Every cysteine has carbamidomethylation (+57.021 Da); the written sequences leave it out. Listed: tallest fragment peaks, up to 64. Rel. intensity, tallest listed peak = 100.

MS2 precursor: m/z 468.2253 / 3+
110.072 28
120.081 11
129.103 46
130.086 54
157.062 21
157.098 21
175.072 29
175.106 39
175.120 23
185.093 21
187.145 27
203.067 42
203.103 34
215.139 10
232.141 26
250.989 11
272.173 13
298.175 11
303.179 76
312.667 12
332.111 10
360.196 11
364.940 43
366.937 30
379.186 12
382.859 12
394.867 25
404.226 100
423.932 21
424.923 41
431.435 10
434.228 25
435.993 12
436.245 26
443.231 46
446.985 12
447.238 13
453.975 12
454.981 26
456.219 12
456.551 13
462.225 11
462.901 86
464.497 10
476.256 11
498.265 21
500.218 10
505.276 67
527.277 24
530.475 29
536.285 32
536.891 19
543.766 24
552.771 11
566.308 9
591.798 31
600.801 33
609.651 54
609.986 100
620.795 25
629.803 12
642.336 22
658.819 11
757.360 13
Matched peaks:
110.072	imm. H
175.072	a2+
175.120	y1+
203.067	b2+
232.141	y2+
303.179	y3+
312.667	y6-H2O++
332.111	b3+
379.186	y7++
404.226	y4+
434.228	y8-H2O++
443.231	y8++
462.225	parent-H2O+++
500.218	b9++
505.276	y5+
527.277	y10-H2O++
536.285	y10++
591.798	y11-H2O++
600.801	y11++
642.336	y6+
757.360	y7+
First choice: SDESVKDHTTAGR
Estimated confidence: 0.99
Mods: none | Formula: C55H91N19O24 | Precursor error: +4.0 ppm | Share of listed intensity explained: 39% | Bond coverage: 10 of 12 | Order not fixed by the main ion series: S1-D2, S4-V5

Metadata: Derived from Homo sapiens. Fragmentation: HCD.